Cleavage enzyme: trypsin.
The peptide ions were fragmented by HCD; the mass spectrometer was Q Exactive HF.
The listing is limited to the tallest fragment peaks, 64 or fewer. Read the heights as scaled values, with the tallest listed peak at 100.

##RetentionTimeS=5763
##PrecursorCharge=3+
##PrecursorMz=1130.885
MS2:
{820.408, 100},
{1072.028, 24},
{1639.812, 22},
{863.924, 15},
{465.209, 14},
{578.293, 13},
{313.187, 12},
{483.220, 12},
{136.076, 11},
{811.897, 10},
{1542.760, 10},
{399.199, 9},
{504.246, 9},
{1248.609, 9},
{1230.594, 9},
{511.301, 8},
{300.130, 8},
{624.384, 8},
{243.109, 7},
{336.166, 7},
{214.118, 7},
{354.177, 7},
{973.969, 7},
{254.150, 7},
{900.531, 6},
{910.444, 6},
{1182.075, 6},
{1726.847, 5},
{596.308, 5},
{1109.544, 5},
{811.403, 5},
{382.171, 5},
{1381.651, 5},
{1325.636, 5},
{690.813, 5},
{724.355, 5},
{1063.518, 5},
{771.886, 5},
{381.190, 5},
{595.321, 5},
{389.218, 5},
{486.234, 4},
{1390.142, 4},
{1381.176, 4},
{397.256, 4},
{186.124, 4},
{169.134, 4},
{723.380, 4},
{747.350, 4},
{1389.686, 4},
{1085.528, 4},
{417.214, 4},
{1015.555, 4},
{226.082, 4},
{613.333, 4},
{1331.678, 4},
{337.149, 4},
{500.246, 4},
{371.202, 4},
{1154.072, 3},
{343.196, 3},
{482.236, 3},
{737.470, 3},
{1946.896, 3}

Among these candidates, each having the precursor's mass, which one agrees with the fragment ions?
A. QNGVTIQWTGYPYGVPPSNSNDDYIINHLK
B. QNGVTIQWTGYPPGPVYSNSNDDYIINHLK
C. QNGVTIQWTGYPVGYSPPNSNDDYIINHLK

Answer: C
Series b and y, matched ions: 20 for A, 18 for B and 24 for C.

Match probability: 99%
Matched peaks: y(3) 397.26, y(4) 511.30, y(5) 624.38, y(6) 737.47, y(7) 900.53, y(8) 1015.56, y(11) 1331.68, y(13) 1542.76, y(13) 2+ 771.89, y(14) 1639.81, y(14) 2+ 820.41, y(15) 1726.85, y(15) 2+ 863.92, y(17) 2+ 973.97, y(19) 2+ 1072.03, y(21) 2+ 1182.08, y(23) 2+ 1325.64, b(2) 243.11, b(3) 300.13, b(4) 399.20, b(5) 500.25, b(6) 613.33, b(10) 1085.53, b(11) 1248.61, y(14)-H2O 2+ 811.40, y(14)-NH3 2+ 811.90, y(19)-NH3 2+ 1063.52, b(2)-NH3 226.08, b(4)-H2O 381.19, b(4)-NH3 382.17, b(5)-H2O 482.24, b(5)-NH3 483.22, b(6)-H2O 595.32, b(6)-NH3 596.31, b(7)-H2O 723.38, b(7)-NH3 724.36, b(8)-NH3 910.44, b(11)-H2O 1230.59, a(4) 371.20, internal PVG 254.15, internal TIQ 343.20, internal GYPV 417.21, internal PVGYS 504.25, Y immonium 136.08